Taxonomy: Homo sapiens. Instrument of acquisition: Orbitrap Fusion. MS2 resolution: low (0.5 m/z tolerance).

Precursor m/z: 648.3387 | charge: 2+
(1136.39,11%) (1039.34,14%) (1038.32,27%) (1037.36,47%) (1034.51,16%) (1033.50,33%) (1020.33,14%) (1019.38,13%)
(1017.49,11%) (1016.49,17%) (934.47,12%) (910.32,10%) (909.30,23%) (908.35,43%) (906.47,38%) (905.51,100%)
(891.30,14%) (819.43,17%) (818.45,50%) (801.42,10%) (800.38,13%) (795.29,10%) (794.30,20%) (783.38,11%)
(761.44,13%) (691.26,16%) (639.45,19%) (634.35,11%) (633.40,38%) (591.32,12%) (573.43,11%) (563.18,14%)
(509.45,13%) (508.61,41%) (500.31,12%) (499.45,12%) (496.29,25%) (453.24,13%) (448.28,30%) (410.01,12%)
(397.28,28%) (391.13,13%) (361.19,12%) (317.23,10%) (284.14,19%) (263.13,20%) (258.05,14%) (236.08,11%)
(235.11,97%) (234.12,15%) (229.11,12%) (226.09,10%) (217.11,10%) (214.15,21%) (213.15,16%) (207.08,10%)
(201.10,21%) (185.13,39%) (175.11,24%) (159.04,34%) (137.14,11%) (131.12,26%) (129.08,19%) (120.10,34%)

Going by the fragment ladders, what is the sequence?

The precursor ion at m/z 648.3387 carries charge 2+, so its neutral mass is 1294.663 Da.

From a start of water plus a proton (19.018), the y ions read from the C-terminal end:
y ion 185.13: +166.11 = residues left unassigned
y ion 284.14: +99.01 = V
y ion 397.28: +113.14 = L/I
y ion 496.29: +99.01 = V
y ion 633.40: +137.11 = H
y ion 761.44: +128.04 = K/Q
y ion 818.45: +57.01 = G
y ion 905.51: +87.06 = S
y ion 1033.50: +127.99 = K/Q
Taking the last y ion from MH+ leaves 262.17 = possibly D + F, or D + M(+15.99), or M + M, or V + Y (order not shown)

In the b series, reading runs from the N-terminus and begins at a proton (1.007):
b2 263.13: +262.12 = possibly D + F, or D + M(+15.99), or M + M, or V + Y (order not shown)
b3 391.13: +128.00 = K/Q
b ion 800.38: +409.25 = residues left unassigned

Partial sequence: <262.12>(K/Q)SG(K/Q)HVLV<166.11>. L = Leu or Ile.

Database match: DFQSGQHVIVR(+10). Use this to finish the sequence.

The gap of 262.12 is DF, calculated 262.095.
The gap of 166.11 is R(+10), calculated 166.109.
The peptide's calculated mass is 1294.666 Da.

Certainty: confident
Assigned peaks: 120.10 immonium F, 185.13 y1, 235.11 a2, 263.13 b2, 284.14 y2, 317.23 y5^2+, 391.13 b3, 397.28 y3, 410.01 y7^2+, 453.24 y8^2+, 496.29 y4, 633.40 y5, 634.35 y5 13C, 639.45 parent-18^2+, 761.44 y6, 783.38 b7-17, 800.38 b7, 818.45 y7, 819.43 y7 13C, 905.51 y8, 906.47 y8 13C, 1016.49 y9-17, 1017.49 y9-17 13C, 1033.50 y9, 1034.51 y9 13C